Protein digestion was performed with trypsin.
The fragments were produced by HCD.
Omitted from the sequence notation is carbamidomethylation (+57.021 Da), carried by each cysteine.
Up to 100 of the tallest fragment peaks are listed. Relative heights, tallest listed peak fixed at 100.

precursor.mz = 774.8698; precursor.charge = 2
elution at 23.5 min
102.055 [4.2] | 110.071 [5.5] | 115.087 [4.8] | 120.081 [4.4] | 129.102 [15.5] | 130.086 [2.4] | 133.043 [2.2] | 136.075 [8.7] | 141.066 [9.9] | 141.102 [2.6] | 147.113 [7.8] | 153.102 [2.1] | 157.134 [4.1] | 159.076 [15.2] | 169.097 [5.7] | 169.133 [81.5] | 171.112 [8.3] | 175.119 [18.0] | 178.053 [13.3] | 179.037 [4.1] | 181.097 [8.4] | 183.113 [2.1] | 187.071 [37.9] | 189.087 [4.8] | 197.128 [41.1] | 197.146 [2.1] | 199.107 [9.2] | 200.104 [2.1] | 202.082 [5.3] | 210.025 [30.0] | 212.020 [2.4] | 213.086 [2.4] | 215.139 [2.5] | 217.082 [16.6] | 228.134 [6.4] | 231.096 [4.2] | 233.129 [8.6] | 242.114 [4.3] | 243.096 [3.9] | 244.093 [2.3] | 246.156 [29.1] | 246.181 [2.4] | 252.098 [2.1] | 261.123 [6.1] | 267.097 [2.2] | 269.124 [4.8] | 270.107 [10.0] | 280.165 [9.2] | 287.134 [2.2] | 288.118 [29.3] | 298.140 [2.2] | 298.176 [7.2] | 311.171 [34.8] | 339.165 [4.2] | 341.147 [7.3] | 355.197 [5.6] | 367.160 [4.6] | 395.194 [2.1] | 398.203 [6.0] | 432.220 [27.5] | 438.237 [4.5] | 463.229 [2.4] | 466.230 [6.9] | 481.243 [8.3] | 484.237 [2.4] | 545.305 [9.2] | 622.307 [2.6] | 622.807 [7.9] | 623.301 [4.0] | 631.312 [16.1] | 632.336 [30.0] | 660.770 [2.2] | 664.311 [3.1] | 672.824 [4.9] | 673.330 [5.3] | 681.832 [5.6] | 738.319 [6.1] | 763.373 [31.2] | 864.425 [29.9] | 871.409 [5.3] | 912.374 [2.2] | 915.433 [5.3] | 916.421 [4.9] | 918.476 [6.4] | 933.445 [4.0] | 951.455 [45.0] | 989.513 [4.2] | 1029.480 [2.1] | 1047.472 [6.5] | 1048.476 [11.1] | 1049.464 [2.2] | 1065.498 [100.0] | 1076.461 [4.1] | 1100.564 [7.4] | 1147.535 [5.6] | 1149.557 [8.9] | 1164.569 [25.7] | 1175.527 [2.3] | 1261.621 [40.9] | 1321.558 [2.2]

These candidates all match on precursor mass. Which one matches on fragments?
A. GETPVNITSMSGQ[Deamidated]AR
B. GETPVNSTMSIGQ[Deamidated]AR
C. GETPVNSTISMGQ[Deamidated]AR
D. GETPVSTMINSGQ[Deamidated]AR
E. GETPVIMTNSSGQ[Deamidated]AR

Answer B: GETPVNSTMSIGQ[Deamidated]AR. Compare the matched b and y ions: 12 for A, 16 for B, 14 for C, 11 for D and 11 for E.

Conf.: 99%
What each peak is:
102.055  imm. E
159.076  a2
169.133  internal-PV-CO
171.112  internal-IG
175.119  y1
181.097  internal-TP-H2O
187.071  b2
189.087  internal-ST
197.128  internal-PV
199.107  internal-TP
202.082  internal-NS
213.086  internal-ET-H2O
231.096  internal-ET
246.156  y2
270.107  b3-H2O
280.165  internal-TPV-H2O
288.118  b3
298.176  internal-TPV
311.171  internal-PVN
367.160  b4-H2O
398.203  internal-PVNS
432.220  y4
466.230  b5-H2O
484.237  b5
545.305  y5
622.307  y12-H2O^2
631.312  y12^2
632.336  y6
673.330  y13-NH3^2
681.832  y13^2
763.373  y7
864.425  y8
933.445  y9-H2O
951.455  y9
1048.476  y10-NH3
1065.498  y10
1147.535  y11-NH3
1164.569  y11
1261.621  y12